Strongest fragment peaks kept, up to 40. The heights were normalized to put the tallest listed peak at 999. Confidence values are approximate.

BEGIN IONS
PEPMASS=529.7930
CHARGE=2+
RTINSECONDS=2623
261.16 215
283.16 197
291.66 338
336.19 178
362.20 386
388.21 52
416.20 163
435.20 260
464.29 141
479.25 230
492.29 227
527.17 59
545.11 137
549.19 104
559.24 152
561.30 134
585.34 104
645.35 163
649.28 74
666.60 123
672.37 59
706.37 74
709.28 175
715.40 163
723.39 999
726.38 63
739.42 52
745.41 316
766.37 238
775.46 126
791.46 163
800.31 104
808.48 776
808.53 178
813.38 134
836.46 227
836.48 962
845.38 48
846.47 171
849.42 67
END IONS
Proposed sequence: unassigned

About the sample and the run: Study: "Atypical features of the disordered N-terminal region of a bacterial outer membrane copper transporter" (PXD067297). The sample derives from Caulobacter vibrioides NA1000. Experimental condition: strain: NA1000; medium: PYE. Peptides were generated by digestion with trypsin. The measurements were made on timsTOF Pro.